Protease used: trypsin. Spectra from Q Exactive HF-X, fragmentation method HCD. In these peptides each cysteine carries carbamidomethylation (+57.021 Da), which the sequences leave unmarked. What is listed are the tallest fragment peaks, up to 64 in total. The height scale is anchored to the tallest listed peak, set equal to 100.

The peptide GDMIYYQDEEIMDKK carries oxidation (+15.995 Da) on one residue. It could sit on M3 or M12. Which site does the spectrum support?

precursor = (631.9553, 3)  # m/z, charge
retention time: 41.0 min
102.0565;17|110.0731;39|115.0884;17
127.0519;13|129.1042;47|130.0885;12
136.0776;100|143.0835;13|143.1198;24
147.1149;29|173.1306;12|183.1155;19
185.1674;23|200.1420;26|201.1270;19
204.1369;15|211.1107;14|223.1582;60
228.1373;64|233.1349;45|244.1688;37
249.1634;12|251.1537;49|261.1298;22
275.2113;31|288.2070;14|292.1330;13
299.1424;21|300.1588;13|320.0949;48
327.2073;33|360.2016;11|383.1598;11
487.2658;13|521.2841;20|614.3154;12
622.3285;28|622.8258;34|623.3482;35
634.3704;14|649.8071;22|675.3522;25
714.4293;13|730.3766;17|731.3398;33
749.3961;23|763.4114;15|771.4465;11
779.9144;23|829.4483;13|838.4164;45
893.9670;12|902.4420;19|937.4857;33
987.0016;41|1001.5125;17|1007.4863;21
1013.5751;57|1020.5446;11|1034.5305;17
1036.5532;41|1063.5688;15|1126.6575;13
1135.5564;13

M3 is the modified position, so the peptide reads GDM[+15.9949]IYYQDEEIMDKK. The ions b3+ at 320.0949, y10++ at 649.8071 and y11++ at 731.3398 fit M3 and not M12.

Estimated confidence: firm, 99%
Peak labels: 147.1149 y1+ | 275.2113 y2+ | 521.2841 y4+ | 634.3704 y5+ | 763.4114 y6+ | 1007.4863 y8+ | 1135.5564 y9+ | 649.8071 y10++ | 731.3398 y11++ | 320.0949 b3+ | 129.1042 y1-H2O+ | 130.0885 y1-NH3+ | 102.0565 imm. E | 136.0776 imm. Y